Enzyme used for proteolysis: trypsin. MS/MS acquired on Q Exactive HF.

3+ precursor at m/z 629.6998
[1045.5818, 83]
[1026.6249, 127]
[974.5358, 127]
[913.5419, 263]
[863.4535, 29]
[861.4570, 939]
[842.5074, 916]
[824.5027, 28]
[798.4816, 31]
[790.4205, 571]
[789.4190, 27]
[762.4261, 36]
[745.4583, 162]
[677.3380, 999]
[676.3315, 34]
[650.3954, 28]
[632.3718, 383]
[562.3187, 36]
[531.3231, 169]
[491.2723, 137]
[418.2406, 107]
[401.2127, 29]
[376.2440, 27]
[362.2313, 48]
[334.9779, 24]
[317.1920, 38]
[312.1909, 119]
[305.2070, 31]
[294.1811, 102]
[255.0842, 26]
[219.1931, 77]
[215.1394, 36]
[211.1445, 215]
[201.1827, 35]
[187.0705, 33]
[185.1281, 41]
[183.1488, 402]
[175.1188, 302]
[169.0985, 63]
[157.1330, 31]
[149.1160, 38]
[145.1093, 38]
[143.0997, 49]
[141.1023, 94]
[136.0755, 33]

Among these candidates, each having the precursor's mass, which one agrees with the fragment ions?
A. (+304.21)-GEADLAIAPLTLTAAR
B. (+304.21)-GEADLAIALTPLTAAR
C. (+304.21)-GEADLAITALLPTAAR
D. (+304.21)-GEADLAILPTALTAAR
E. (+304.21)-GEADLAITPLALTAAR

A, namely (+304.21)-GEADLAIAPLTLTAAR. Number of matched b and y ions: 17 for A, 15 for B, 12 for C, 13 for D and 13 for E.

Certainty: firm, 99%
Peaks accounted for: 175.1188 (y1), 317.1920 (y3), 418.2406 (y4), 531.3231 (y5), 632.3718 (y6), 745.4583 (y7), 842.5074 (y8), 913.5419 (y9), 1026.6249 (y10), 362.2313 (b1), 491.2723 (b2), 562.3187 (b3), 677.3380 (b4), 790.4205 (b5), 861.4570 (b6), 974.5358 (b7), 1045.5818 (b8), 401.2127 (y4-17), 824.5027 (y8-18), 762.4261 (a5), 141.1023 (internal AP-28), 157.1330 (internal LA-28), 169.0985 (internal AP), 183.1488 (internal PL-28), 185.1281 (internal LA), 187.0705 (internal AD), 211.1445 (internal PL), 215.1394 (internal LT), 294.1811 (internal PLT-18), 312.1909 (internal PLT)